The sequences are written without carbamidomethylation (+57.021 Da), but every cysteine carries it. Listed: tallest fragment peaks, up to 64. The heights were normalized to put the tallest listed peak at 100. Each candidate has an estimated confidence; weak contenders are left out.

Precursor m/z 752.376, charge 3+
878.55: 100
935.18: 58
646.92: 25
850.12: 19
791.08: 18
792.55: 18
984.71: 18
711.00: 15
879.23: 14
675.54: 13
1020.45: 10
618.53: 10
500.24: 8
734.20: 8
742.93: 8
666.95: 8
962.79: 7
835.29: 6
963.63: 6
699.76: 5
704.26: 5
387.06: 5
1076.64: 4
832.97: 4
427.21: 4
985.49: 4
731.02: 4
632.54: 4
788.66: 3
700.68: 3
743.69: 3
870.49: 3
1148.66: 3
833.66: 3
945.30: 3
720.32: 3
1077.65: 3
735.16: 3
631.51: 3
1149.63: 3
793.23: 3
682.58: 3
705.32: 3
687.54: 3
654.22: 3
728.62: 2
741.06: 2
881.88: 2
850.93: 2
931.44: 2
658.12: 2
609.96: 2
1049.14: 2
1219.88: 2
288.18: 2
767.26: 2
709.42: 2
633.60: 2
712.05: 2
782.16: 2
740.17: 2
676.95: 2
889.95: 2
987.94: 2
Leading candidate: SAEVIGDYGAGPNHVLPTSGSAR
Chance of being right: 0.99
Modified residues: none
Chemical formula: C96H151N29O34
Theoretical neutral mass: 2254.0978 Da
Explained intensity: 68%
Backbone bonds with an ion: 12 of 22
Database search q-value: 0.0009
Measured neutral mass: 2254.106 Da
Order not fixed by the main ion series: S1-A2, P12-V15, P17-R23
Fragment matches: 675.54 is y7 | 618.53 is y12^2 | 646.92 is y13^2 | 682.58 is y14^2 | 711.00 is y15^2 | 792.55 is y16^2 | 850.12 is y17^2 | 878.55 is y18^2 | 935.18 is y19^2 | 984.71 is y20^2 | 1049.14 is y21^2 | 288.18 is b3 | 387.06 is b4 | 500.24 is b5 | 835.29 is b8 | 1020.45 is b11 | 734.20 is b15^2 | 791.08 is b16^2 | 654.22 is b7-H2O

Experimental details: Experimental condition: organism: Thraustochytrium sp; strain: ATCC 26185; material: cells; treatment: NaCl 0 g/L. Protein digestion was performed with trypsin. Fragmentation used: CID. Expect fragment mass errors of up to 0.5 m/z.